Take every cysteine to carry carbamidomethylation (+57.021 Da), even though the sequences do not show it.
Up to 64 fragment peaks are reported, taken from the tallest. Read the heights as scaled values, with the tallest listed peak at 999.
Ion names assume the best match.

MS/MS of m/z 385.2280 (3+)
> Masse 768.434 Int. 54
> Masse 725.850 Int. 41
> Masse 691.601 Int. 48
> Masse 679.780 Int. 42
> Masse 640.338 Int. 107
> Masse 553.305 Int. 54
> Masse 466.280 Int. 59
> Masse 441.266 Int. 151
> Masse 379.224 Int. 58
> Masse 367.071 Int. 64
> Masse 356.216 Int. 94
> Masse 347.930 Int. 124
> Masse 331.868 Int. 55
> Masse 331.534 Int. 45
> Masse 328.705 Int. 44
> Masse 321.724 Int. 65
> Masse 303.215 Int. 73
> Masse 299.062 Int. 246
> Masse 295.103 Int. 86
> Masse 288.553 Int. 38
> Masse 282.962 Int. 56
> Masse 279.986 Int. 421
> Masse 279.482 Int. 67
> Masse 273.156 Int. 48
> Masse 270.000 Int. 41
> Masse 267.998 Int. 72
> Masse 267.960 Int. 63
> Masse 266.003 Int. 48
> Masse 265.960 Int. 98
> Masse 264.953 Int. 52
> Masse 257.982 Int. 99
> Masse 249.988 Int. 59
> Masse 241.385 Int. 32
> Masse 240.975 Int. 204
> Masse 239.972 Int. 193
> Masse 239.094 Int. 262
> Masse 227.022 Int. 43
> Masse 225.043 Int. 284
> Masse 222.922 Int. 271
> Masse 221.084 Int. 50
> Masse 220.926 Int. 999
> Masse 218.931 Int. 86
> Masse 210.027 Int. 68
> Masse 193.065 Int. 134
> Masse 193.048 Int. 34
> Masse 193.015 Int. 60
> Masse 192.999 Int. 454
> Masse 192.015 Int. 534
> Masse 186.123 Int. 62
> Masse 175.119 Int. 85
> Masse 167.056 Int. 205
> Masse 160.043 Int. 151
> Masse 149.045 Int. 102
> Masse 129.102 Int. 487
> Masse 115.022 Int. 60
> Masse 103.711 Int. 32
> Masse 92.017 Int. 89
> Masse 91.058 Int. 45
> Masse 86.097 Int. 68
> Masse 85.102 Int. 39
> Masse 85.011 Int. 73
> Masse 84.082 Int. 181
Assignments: 175.119 -> y(1), 303.215 -> y(2), 466.280 -> y(3), 553.305 -> y(4), 640.338 -> y(5), 768.434 -> y(6), 441.266 -> y(7)(2+), 356.216 -> y(9)(3+), 273.156 -> b(3), 379.224 -> precursor-H2O(3+), 84.082 -> immonium K-NH3, 86.097 -> immonium L/I
First choice: SGKIKSSYKR [0.90]
Mods: none
Precursor error: +0.6 ppm
Bonds covered: 8 of 9
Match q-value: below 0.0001
Taxon: Homo sapiens

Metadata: Organisms in this study: Homo sapiens and Mus musculus. Proteins were digested with trypsin. The spectra were recorded on Q Exactive.